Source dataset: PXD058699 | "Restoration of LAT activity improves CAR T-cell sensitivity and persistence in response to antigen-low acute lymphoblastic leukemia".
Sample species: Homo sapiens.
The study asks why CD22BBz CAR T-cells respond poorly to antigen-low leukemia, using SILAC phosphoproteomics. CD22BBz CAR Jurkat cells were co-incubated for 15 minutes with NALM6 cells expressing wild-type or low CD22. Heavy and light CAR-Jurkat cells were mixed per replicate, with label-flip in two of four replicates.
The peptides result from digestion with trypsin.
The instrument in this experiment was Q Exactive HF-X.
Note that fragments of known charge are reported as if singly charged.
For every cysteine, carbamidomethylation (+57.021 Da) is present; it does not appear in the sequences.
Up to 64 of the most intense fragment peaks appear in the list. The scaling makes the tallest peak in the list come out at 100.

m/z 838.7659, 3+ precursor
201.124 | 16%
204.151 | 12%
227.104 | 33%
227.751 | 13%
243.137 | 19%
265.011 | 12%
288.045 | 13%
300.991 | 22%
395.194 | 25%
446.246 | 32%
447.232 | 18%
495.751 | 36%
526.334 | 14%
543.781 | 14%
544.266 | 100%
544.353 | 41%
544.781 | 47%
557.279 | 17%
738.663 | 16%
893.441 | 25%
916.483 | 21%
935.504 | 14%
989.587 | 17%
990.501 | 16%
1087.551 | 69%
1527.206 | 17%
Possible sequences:
  TVSFSAIEVVPAPEPPPAT[+79.9663]PPQAK[+4.0251] | toss-up, 60%
  something else | toss-up, 40%
Observed mass: 2513.276 Da
Labelled peaks: 893.441 [y8] | 447.232 [y8++] | 990.501 [y9] | 495.751 [y9++] | 1087.551 [y10] | 201.124 [b2] | 989.587 [y10-H3PO4] | 916.483 [b9-H2O] | 395.194 [internal-PAPE]